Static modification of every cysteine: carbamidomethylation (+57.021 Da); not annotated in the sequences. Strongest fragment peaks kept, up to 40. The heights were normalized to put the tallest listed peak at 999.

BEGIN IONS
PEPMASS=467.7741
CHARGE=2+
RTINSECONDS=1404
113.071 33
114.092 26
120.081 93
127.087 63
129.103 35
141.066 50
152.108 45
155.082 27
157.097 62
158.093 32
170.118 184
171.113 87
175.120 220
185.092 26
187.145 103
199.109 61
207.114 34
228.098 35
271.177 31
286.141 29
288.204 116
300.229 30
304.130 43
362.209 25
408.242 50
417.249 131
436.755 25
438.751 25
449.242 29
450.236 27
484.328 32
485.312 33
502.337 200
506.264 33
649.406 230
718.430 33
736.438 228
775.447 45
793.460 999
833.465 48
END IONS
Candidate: VGEFK[+86.0368]LR
Assignment confidence: 0.90
Mods: hydroxyisobutyrylation on K5; Formula: C43H71N11O12; Theoretical neutral mass: 933.5284 Da; Precursor mass error: +5.6 ppm; Matched intensity: 30%; Backbone bonds with an ion: 5 of 6; From protein: Protease 1 (P15636); Measured neutral mass: 933.534 Da; Stretches of unproven order: V1-G2
Peaks accounted for: 120.081 is imm(F); 129.103 is a2+; 157.097 is b2+; 158.093 is y1-NH3+; 175.120 is y1+; 271.177 is y2-NH3+; 286.141 is b3+; 288.204 is y2+; 484.328 is y3-H2O+; 485.312 is y3-NH3+; 502.337 is y3+; 649.406 is y4+

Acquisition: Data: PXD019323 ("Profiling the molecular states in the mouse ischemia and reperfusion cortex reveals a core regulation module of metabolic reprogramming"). This sample is of Mus musculus origin. The proteins underwent trypsin digestion. The peptide ions were fragmented by HCD; the mass spectrometer was Q Exactive Plus.